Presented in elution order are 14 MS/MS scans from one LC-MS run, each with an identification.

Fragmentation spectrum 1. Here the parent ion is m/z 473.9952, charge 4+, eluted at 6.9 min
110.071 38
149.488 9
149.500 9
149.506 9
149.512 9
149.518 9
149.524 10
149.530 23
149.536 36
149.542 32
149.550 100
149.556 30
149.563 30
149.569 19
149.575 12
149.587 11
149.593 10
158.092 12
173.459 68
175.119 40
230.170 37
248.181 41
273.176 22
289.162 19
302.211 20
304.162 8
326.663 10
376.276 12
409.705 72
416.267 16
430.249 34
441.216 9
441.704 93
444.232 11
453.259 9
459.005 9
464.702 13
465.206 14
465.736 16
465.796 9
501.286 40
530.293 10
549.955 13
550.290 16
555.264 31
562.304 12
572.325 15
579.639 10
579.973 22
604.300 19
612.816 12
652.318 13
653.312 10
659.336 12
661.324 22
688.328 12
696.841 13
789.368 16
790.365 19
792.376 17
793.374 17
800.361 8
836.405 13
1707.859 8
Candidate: [+229.1629]-EAAANTNRPSPGGHER (prob. 0.99)
Molecular formula: C74[13C]4H126N27[15N]O27
Precursor error: +3.4 ppm
Explained intensity: 33%
Observed mass: 1891.952 Da
Annotated peaks:
y8-H2O²⁺	409.705
b3	501.286
y1	175.119
Imm-H	110.071
whole tag	230.170
b2	430.249
y5	555.264
y12²⁺	661.324
y11²⁺	604.300
b4	572.325
y13²⁺	696.841
y6	652.318
y8	836.405
y1-NH3	158.092
b10-NH3²⁺	612.816
y13-NH3²⁺	688.328
y6²⁺	326.663
y3	441.216
y2	304.162

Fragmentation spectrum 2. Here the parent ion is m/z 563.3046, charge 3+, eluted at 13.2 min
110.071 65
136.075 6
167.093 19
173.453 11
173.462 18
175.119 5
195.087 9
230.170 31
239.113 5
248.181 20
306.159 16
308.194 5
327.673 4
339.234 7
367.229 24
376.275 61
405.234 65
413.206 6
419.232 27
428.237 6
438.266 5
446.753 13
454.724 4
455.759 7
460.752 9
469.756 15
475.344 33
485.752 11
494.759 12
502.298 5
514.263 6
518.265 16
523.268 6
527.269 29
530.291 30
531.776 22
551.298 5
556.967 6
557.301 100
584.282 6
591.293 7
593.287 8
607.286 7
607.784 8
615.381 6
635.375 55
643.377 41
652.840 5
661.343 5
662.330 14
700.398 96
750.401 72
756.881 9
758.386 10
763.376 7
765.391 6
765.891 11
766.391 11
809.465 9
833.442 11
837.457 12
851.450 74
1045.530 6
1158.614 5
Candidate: [+229.1629]-HYLGHTDC[+57.0215]VK[+229.1629] (prob. 0.99)
Molecular formula: C69[13C]8H120N18[15N]2O20S
Precursor error: +0.1 ppm
Explained intensity: 75%
Observed mass: 1686.892 Da
Annotated peaks:
precursor-H2O³⁺	557.301
b4	700.398
y5	851.450
y4	750.401
Imm-H	110.071
y1	376.275
y3	635.375
b3	643.377
y2	475.344
whole tag	230.170
b2	530.291
b7²⁺	527.269
b5²⁺	419.232
b1	367.229
int. GH-CO	167.093
b7-H2O²⁺	518.265
b6²⁺	469.756
b5	837.457
y6²⁺	494.759
y6-H2O²⁺	485.752
y5-H2O	833.442
a5	809.465
int. GH	195.087
b6-H2O²⁺	460.752
b8²⁺ iso1	607.784
a1	339.234
b8²⁺	607.286
y7	1045.530
Imm-Y	136.075
y7-H2O²⁺	514.263
y7²⁺	523.268
a3	615.381
y9²⁺	661.343
int. HT	239.113
a2	502.298
y8	1158.614

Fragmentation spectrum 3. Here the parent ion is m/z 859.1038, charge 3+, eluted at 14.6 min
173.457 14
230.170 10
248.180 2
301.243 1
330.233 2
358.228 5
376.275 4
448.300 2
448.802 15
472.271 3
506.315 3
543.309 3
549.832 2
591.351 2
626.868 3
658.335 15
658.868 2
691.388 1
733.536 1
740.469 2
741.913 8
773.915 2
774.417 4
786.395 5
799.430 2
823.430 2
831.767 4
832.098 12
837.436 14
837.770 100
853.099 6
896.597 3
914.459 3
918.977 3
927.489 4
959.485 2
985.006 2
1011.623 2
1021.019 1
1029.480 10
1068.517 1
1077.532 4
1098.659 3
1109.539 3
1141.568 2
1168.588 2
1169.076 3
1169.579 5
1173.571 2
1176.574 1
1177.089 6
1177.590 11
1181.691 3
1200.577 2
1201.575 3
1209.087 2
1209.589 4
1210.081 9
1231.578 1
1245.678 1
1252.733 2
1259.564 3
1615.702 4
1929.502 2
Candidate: [+229.1629]-QNADQQDTEAM[+15.9949]SDYK[+229.1629]K[+229.1629] (prob. 0.99)
Molecular formula: C99[13C]12H178N25[15N]3O39S
Precursor error: +2.1 ppm
Explained intensity: 65%
Observed mass: 2574.290 Da
Annotated peaks:
precursor-CH4SO³⁺	837.770
y3²⁺	448.802
b4	658.335
whole tag	230.170
b7	1029.480
y9-CH4SO²⁺	741.913
precursor-H2O³⁺	853.099
b5	786.395
b1	358.228
b13-CH4SO	1615.702
y15-CH4SO²⁺	1077.532
y1	376.275
y12-CH4SO²⁺	927.489
b2	472.271
y7-CH4SO²⁺	626.868
y4²⁺	506.315
b3	543.309
y5	1098.659
y6-CH4SO	1181.691
b6	914.459
b9	1259.564
y15²⁺	1109.539
y3	896.597
y5²⁺	549.832
y12²⁺	959.485
a1	330.233
y7-CH4SO	1252.733
y9²⁺	773.915
y7²⁺	658.868
y4	1011.623
a9	1231.578
y2	733.536

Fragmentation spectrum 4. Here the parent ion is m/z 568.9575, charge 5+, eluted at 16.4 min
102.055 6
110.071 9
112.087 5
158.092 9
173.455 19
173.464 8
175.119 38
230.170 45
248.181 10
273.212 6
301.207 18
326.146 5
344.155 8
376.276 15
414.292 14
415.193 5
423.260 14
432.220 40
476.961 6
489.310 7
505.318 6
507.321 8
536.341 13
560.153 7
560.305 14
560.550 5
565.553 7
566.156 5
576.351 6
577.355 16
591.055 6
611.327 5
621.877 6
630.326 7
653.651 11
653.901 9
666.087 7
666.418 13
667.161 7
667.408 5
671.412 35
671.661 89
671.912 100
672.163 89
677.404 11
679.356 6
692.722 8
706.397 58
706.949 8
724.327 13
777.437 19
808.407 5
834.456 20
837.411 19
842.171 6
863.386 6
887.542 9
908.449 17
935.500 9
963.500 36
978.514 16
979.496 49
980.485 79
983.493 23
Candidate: [+229.1629]-EK[+229.1629]EPEK[+229.1629]PAK[+229.1629]PLTAEK[+229.1629] (prob. 0.90)
Molecular formula: C115[13C]20H227N24[15N]5O35
Precursor error: +4.0 ppm
Explained intensity: 13%
Observed mass: 2839.751 Da
Annotated peaks:
whole tag	230.170
y1	376.276
b3²⁺	423.260
y12³⁺ iso1	666.418
y4	677.404
y6	887.542
y9²⁺	706.949
precursor-NH3⁵⁺	565.553
y12³⁺	666.087
y3	576.351
Imm-E	102.055
y2	505.318
b6³⁺	476.961
Looks chimeric with: [+229.1629]-ALYEAGER (2+), giving y1 175.119, b2 414.292, y4 432.220, b3 577.355, b4 706.397, y6 724.327, b5 777.437, b6 834.456, y7 837.411, b7 963.500

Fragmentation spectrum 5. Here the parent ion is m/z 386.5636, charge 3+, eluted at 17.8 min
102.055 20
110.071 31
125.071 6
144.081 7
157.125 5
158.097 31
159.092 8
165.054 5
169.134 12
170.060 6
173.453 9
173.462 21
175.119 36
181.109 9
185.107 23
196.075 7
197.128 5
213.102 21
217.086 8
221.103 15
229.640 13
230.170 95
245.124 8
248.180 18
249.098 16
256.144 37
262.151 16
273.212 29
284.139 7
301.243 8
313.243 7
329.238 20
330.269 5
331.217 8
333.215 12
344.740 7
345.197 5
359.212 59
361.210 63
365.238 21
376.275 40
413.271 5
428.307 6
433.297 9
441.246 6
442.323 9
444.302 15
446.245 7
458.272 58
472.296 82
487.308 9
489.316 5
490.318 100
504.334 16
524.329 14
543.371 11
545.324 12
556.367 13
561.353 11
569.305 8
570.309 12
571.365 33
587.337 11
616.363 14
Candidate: [+229.1629]-ELVEPVSR (prob. 0.99)
Molecular formula: C48[13C]4H89N12[15N]O16
Precursor error: +3.0 ppm
Explained intensity: 38%
Observed mass: 1156.669 Da
Annotated peaks:
whole tag	230.170
b2	472.296
b1	359.212
y4	458.272
y1	175.119
b3	571.365
Imm-E	102.055
y2	262.151
a2	444.302
y4²⁺	229.640
a3	543.371
y2-NH3	245.124
a1	331.217
y5-H2O	569.305
y4-NH3	441.246

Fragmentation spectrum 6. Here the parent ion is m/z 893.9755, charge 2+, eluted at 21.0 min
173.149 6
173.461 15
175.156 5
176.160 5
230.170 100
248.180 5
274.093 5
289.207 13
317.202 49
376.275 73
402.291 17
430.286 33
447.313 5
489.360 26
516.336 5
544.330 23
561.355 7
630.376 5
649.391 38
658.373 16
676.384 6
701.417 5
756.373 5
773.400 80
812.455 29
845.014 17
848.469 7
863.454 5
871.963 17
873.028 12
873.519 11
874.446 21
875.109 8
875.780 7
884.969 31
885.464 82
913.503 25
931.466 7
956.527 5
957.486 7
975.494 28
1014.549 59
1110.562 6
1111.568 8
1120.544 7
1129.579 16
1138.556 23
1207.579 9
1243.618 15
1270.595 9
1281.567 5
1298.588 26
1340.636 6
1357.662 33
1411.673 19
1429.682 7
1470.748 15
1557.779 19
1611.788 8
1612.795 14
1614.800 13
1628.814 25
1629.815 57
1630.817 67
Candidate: [+229.1629]-SINNDTTYC[+57.0215]IK[+229.1629] (prob. 0.99)
Molecular formula: C71[13C]8H129N17[15N]2O25S
Precursor error: +1.5 ppm
Explained intensity: 72%
Observed mass: 1785.936 Da
Annotated peaks:
whole tag	230.170
precursor-NH3²⁺	885.464
b5	773.400
y1	376.275
y6	1014.549
b1	317.202
y3	649.391
y9	1357.662
b2	430.286
precursor-H2O²⁺	884.969
y4	812.455
b7	975.494
b9	1298.588
y2	489.360
y5	913.503
b8	1138.556
b3	544.330
b6	874.446
b10	1411.673
a2	402.291
y7	1129.579
b4	658.373
y8	1243.618
y10	1470.748
a1	289.207
a9	1270.595
y7-H2O	1111.568
b7-H2O	957.486
b8-H2O	1120.544
y9-NH3	1340.636
a8	1110.562
b5-NH3	756.373
b9-NH3	1281.567
a3	516.336
a4	630.376

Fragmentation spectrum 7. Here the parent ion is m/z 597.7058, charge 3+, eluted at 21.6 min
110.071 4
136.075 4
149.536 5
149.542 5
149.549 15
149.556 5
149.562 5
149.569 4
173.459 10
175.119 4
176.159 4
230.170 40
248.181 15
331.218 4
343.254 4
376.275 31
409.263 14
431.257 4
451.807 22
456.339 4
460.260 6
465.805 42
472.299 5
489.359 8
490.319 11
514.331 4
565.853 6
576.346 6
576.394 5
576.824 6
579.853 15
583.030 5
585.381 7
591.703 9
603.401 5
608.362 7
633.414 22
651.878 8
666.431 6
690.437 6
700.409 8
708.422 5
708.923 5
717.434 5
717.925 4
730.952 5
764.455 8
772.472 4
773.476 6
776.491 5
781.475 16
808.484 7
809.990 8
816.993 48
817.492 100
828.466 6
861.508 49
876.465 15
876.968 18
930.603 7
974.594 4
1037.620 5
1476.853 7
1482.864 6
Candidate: [+229.1629]-TEK[+229.1629]LPMGSIK[+229.1629] (prob. 0.99)
Molecular formula: C72[13C]12H146N15[15N]3O21S
Precursor error: +0.6 ppm
Explained intensity: 42%
Observed mass: 1790.096 Da
Annotated peaks:
y6	861.508
b4²⁺	465.805
whole tag	230.170
y1	376.275
y4	633.414
b6²⁺	579.853
b3²⁺	409.263
precursor-H2O³⁺	591.703
b8²⁺	651.878
y5	764.455
y2	489.359
b4	930.603
b7²⁺	608.362
b2	460.260
y8²⁺	666.431
b9²⁺ iso1	708.923
b9²⁺	708.422
y9²⁺	730.952
y3	576.394
y6²⁺	431.257
y7	974.594
b1	331.218
b5²⁺	514.331

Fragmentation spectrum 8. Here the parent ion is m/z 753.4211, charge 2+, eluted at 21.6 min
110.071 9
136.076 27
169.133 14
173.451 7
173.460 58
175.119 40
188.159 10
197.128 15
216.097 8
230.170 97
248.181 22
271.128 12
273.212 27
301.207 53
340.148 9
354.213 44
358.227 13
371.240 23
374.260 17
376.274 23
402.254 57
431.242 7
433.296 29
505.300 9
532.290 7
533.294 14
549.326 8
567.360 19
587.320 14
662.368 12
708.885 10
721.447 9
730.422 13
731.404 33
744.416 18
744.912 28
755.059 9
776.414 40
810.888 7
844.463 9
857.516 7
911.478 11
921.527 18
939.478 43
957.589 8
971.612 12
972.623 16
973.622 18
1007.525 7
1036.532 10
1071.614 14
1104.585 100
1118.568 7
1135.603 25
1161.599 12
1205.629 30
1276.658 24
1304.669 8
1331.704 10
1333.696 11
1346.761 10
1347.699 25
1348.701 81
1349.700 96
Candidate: [+229.1629]-ATPYNYPVPVR (prob. 0.99)
Molecular formula: C68[13C]4H109N16[15N]O18
Precursor error: +2.4 ppm
Explained intensity: 54%
Observed mass: 1504.828 Da
Annotated peaks:
y9	1104.585
whole tag	230.170
b2	402.254
b1	301.207
y3-NH3	354.213
b6	939.478
y1	175.119
b5	776.414
y10	1205.629
precursor-NH3²⁺	744.912
a1	273.212
Imm-Y	136.076
b8	1135.603
y3	371.240
y5	567.360
precursor-H2O²⁺	744.416
a2	374.260
int. PV	197.128
int. PV-CO	169.133
y6	730.422
b4	662.368
a6	911.478
b7	1036.532
b10	1331.704
y7	844.463
y8	1007.525
b8-NH3	1118.568

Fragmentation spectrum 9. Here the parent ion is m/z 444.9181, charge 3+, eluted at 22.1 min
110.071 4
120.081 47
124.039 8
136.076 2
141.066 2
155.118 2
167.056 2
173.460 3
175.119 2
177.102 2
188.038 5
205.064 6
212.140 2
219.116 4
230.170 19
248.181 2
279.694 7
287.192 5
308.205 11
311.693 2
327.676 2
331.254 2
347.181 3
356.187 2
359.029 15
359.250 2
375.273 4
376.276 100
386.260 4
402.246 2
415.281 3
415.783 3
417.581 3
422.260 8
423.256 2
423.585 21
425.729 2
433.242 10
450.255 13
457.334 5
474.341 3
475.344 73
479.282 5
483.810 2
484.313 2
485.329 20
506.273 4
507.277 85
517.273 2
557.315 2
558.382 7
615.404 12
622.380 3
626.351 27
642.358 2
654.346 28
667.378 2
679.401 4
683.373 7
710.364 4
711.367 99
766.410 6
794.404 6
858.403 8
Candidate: [+229.1629]-GYGFGM[+15.9949]VK[+229.1629] (prob. 0.99)
Molecular formula: C56[13C]8H99N11[15N]2O15S
Precursor error: +0.8 ppm
Explained intensity: 80%
Observed mass: 1331.732 Da
Annotated peaks:
y1	376.276
b5	711.367
b3	507.277
y2	475.344
Imm-F	120.081
b4	654.346
a4	626.351
precursor-CH4SO³⁺	423.585
whole tag	230.170
b2	450.255
y4-CH4SO	615.404
b6	858.403
a2	422.260
y3-CH4SO²⁺	279.694
a5	683.373
y3-CH4SO	558.382
b6-CH4SO	794.404
int. GM[+15.9949]	205.064
b1	287.192
a3	479.282
y2-H2O	457.334
y4	679.401
y3	622.380
y1-NH3	359.250
Imm-Y	136.076
y3²⁺	311.693

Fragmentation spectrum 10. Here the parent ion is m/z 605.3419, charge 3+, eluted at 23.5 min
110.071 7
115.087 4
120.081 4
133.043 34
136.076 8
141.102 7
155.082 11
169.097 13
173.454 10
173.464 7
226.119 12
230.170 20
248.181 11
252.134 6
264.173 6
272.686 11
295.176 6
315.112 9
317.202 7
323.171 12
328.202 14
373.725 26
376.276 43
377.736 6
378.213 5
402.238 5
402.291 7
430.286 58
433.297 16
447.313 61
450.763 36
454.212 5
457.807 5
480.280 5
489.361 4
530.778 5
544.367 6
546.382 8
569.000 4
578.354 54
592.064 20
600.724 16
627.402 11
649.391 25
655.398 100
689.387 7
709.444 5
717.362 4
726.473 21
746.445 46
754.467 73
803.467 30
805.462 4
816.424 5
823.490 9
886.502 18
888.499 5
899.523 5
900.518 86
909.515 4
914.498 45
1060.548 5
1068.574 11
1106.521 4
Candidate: [+229.1629]-SLPQVC[+57.0215]PGPAMAK[+229.1629] (prob. 0.99)
Molecular formula: C74[13C]8H138N18[15N]2O21S2
Precursor error: +2.4 ppm
Explained intensity: 79%
Observed mass: 1813.004 Da
Annotated peaks:
b4	655.398
y7	900.518
b5	754.467
y2	447.313
b2	430.286
y3	578.354
y5	746.445
b6	914.498
y1	376.276
y7²⁺	450.763
Imm-C(cam)	133.043
y6	803.467
y5²⁺	373.725
y4	649.391
a5	726.473
whole tag	230.170
a6	886.502
int. PA	169.097
int. PQ	226.119
int. PGPA	323.171
b8	1068.574
int. PG	155.082
a4	627.402
int. C[+57.0215]PG	315.112
b1	317.202
int. PA-CO	141.102
a2	402.291
int. PGP	252.134
y6²⁺	402.238
int. PGPAM	454.212
y8²⁺	530.778
y8	1060.548

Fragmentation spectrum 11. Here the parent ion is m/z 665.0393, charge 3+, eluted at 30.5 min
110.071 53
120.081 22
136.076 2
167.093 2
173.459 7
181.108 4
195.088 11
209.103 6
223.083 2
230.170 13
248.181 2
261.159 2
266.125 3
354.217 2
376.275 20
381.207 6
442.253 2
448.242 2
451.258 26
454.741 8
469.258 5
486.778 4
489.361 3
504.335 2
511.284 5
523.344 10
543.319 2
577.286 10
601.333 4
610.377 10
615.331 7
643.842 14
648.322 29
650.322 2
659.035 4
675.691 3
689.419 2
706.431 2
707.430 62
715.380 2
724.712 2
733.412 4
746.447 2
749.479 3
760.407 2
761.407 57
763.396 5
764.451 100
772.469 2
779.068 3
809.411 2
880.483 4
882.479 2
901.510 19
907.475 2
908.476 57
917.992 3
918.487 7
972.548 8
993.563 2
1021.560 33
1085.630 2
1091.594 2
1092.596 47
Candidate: [+229.1629]-SMEAIFLAHGPSFK[+229.1629] (prob. 0.99)
Molecular formula: C87[13C]8H147N19[15N]2O23S
Precursor error: +2.6 ppm
Explained intensity: 89%
Observed mass: 1992.096 Da
Annotated peaks:
y5	764.451
y4	707.430
b5	761.407
b6	908.476
Imm-H	110.071
b8	1092.596
b7	1021.560
b4	648.322
y6²⁺	451.258
Imm-F	120.081
y1	376.275
y6	901.510
b10²⁺	643.842
whole tag	230.170
int. HG	195.088
y2	523.344
y3	610.377
b3	577.286
y7	972.548
b9²⁺	615.331
int. AH	209.103
int. FLAH	469.258
precursor-H2O³⁺	659.035
a5	733.412
a6	880.483
y7²⁺	486.778
int. AH-CO	181.108
int. AHG	266.125
y8	1085.630
y4²⁺	354.217
int. HG-CO	167.093
y5-H2O	746.447
y6-H2O²⁺	442.253
b2	448.242
int. IF	261.159
a7	993.563
y4-H2O	689.419
y8²⁺	543.319

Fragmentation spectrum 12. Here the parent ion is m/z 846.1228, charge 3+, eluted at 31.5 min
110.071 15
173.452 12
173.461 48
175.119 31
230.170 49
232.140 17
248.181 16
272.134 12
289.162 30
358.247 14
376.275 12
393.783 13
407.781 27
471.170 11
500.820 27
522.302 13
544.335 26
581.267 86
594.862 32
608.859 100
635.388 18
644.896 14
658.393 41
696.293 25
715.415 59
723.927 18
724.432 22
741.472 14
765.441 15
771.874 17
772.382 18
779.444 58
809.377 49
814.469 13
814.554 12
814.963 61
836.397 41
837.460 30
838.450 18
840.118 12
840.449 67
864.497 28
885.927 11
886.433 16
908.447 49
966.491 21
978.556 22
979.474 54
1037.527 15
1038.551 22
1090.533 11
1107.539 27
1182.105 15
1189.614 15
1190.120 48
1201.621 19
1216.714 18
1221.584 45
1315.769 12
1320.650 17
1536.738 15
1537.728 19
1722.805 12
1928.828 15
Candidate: [+229.1629]-QK[+229.1629]VWSEVNQAVLDYENR (prob. 0.99)
Molecular formula: C107[13C]8H180N28[15N]2O34
Precursor error: -0.9 ppm
Explained intensity: 64%
Observed mass: 2535.347 Da
Annotated peaks:
b6²⁺	608.859
y4	581.267
precursor-NH3³⁺	840.449
b10²⁺	814.963
b8²⁺	715.415
b9²⁺	779.444
y8	979.474
y7	908.447
whole tag	230.170
y6	809.377
y10	1221.584
b7²⁺	658.393
y1	175.119
y2	289.162
b11²⁺	864.497
b4²⁺	500.820
b3²⁺	407.781
y9	1107.539
b5²⁺	544.335
y5	696.293
b13²⁺	978.556
y13 iso1	1537.728
b6	1216.714
y11	1320.650
y13	1536.738
b2²⁺	358.247
y14	1722.805
precursor-H2O³⁺	840.118
y2-NH3	272.134
b3	814.554
b7	1315.769

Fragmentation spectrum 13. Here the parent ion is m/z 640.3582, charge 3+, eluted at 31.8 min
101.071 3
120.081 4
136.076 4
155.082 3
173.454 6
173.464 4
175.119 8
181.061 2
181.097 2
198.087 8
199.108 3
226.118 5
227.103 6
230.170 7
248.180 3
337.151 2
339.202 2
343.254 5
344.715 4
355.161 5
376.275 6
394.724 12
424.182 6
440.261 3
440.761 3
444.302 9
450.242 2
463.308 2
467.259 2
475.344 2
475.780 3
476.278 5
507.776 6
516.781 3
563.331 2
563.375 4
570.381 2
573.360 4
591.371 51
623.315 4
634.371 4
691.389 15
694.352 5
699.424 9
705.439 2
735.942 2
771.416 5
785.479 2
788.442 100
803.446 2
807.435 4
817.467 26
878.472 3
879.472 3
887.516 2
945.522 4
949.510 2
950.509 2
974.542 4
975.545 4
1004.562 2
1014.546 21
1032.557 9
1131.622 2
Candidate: [+229.1629]-LTFPEQSVPGALQFR (prob. 0.99)
Molecular formula: C86[13C]4H140N21[15N]O24
Precursor error: +0.6 ppm
Explained intensity: 75%
Observed mass: 1918.053 Da
Annotated peaks:
y7	788.442
b3	591.371
b5	817.467
b7-H2O	1014.546
y6	691.389
y7²⁺	394.724
b7	1032.557
b2	444.302
y1	175.119
whole tag	230.170
int. PE	227.103
y7-NH3	771.416
int. PEQ	355.161
int. PGA	226.118
b1	343.254
y9 iso1	975.545
Imm-F	120.081
b6	945.522
a3	563.375
y9	974.542
y5	634.371
b3-H2O	573.360
Imm-Q	101.071
int. PG	155.082
int. PE-CO	199.108
y8	887.516
y4	563.331
b8	1131.622
int. PGALQ	467.259
int. PGAL	339.202
y3	450.242
a7	1004.562
int. PEQ-H2O	337.151
Looks chimeric with: [+229.1629]-IINEPTAAAIAYGLDR (3+), giving b3 570.381, y5 623.315, y6 694.352, b4 699.424, y7 807.435, y8 878.472, y9 949.510

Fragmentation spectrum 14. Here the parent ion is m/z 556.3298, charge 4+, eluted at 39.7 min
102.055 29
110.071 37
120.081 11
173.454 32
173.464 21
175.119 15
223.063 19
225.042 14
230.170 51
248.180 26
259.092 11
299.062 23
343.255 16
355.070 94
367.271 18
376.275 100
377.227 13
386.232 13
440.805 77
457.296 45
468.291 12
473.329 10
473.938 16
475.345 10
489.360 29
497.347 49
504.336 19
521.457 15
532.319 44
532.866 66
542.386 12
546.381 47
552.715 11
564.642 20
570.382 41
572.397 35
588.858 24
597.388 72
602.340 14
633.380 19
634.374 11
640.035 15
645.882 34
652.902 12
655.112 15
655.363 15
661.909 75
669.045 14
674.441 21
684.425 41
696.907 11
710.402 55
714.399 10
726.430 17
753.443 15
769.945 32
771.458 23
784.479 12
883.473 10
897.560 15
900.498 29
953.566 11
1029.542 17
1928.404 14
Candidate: [+229.1629]-INLNSEEEALFK[+229.1629]K[+229.1629] (prob. 0.99)
Molecular formula: C92[13C]12H171N20[15N]3O29
Precursor error: -1.2 ppm
Explained intensity: 50%
Observed mass: 2221.290 Da
Annotated peaks:
y1	376.275
y3²⁺	440.805
y7²⁺	661.909
y6²⁺	597.388
y5²⁺	532.866
whole tag	230.170
y4²⁺	497.347
b2	457.296
b3	570.382
b4	684.425
y9²⁺	769.945
Imm-E	102.055
b6	900.498
b5	771.458
y2²⁺	367.271
y8²⁺	726.430
b7	1029.542
b1	343.255
b5-H2O	753.443
a3	542.386
y7-H2O²⁺	652.902
Imm-F	120.081
int. EE	259.092
b6-NH3	883.473

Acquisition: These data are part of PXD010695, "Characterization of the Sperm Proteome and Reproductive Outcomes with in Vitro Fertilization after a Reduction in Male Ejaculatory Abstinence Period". Sample origin: Homo sapiens. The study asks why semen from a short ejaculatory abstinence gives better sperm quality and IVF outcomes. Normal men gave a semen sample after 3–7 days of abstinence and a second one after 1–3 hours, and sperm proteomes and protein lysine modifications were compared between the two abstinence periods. Sample conditions: material: sperm from semen; clinical group: normal. Digestion was done with trypsin. Tandem mass spectra were obtained on Orbitrap Fusion by means of HCD fragmentation.